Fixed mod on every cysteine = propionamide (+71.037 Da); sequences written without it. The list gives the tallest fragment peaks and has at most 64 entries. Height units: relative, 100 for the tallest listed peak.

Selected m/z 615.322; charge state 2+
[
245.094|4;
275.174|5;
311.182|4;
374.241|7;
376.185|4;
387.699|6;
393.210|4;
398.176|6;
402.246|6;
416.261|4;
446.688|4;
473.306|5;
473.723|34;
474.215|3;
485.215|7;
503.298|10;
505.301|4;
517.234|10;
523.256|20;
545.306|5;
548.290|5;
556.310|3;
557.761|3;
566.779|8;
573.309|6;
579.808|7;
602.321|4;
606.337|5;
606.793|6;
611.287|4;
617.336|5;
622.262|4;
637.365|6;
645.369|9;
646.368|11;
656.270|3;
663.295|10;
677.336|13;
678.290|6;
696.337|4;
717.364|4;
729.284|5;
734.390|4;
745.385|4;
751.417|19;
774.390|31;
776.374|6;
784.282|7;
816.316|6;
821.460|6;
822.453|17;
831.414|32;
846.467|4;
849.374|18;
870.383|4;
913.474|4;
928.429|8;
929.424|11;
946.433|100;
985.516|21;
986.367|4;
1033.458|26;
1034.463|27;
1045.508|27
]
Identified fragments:
m/z 402.246: y(3)
m/z 503.298: y(4)
m/z 677.336: y(5)
m/z 774.390: y(6)
m/z 387.699: y(6)(2+)
m/z 831.414: y(7)
m/z 946.433: y(8)
m/z 473.723: y(8)(2+)
m/z 1045.508: y(9)
m/z 523.256: y(9)(2+)
m/z 579.808: y(10)(2+)
m/z 928.429: y(8)-H2O
m/z 929.424: y(8)-NH3
Leading candidate: ALVDGPCTQVR
Posterior probability: 0.99
Could also be: none close
Mods: only the fixed ones | Elemental formula: C51H88N16O17S | Cleavages seen: 8 of 10 | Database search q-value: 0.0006 | Source protein: Large ribosomal subunit protein eL14 (RPL14, P50914) | Neutral mass: 1228.629 Da | Order taken from the database: Q9-R11

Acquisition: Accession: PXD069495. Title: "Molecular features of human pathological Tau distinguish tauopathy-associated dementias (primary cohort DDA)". The sample under study is from Homo sapiens. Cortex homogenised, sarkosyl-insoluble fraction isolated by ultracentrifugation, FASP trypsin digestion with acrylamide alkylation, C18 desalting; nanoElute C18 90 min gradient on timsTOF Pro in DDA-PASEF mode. Sample conditions: material: cerebral cortex; clinical group: chronic traumatic encephalopathy; extract: sarkosyl-insoluble fraction. The protein sample was treated with trypsin for digestion. Acquired on timsTOF Pro.